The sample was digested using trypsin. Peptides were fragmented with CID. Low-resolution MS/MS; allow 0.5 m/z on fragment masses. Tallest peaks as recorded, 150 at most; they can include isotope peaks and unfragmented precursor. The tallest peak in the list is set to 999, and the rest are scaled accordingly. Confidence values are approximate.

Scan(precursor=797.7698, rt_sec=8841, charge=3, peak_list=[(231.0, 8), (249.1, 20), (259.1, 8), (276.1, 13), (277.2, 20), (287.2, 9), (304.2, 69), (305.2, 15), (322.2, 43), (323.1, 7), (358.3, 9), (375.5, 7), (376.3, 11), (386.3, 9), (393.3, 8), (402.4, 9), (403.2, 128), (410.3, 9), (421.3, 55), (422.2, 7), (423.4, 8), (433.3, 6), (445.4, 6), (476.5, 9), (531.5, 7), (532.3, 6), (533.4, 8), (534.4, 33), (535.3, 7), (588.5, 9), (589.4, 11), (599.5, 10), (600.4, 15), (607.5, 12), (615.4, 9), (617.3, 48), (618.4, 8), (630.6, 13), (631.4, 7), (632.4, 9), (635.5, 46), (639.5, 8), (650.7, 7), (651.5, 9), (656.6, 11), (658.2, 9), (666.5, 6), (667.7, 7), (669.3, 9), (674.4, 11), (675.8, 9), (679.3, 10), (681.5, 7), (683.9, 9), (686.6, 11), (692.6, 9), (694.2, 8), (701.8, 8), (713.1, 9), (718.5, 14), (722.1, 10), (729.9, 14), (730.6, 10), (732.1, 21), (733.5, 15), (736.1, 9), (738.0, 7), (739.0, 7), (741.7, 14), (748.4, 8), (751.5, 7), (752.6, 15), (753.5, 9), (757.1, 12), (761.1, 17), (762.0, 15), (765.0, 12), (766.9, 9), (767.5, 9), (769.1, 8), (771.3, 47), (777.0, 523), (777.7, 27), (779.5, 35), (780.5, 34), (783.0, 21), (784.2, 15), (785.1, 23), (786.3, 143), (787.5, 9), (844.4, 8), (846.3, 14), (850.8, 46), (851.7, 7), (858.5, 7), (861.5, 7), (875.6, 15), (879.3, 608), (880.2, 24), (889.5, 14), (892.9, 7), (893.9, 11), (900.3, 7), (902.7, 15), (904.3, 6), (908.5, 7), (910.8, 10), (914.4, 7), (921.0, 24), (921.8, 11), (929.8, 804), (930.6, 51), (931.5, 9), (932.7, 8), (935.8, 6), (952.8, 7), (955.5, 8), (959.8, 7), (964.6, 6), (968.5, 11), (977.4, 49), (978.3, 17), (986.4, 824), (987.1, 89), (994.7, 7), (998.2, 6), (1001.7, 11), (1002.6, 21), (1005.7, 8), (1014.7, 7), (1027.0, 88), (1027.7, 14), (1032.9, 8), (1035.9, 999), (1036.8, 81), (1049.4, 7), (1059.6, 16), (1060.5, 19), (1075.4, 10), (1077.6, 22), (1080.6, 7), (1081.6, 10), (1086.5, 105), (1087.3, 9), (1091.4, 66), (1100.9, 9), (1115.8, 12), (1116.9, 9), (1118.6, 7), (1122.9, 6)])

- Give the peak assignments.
  1002.6 [y8], 850.8 [y15^2], 879.3 [y16^2 +G], 929.8 [y17^2 +T], 986.4 [y18^2 +L], 1035.9 [y19^2 +V], 1086.5 [y20^2 +T], 322.2 [b2 +(cam)-YT], 421.3 [b3 +V], 534.4 [b4 +L], 635.5 [b5 +T], 304.2 [b2-18], 403.2 [b3-18], 617.3 [b5-18], 1027.0 [y19-18^2 or y19-17^2], 422.2 [b3 13C], 535.3 [b4 13C], 618.4 [b5-18 13C]

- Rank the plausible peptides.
  1) (cam)-YTVLTGNQTGALLLHYLLSEK (prob. 85%)
2) anything else (prob. 15%)

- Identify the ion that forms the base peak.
  The peak at m/z 1035.9 comes from y19^2, that is, the last 19 residues (VLTGNQTGALLLHYLLSEK), charge 2+.

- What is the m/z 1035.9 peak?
  The ion at m/z 1035.9 is y19^2, corresponding to the last 19 residues (VLTGNQTGALLLHYLLSEK), charge 2+.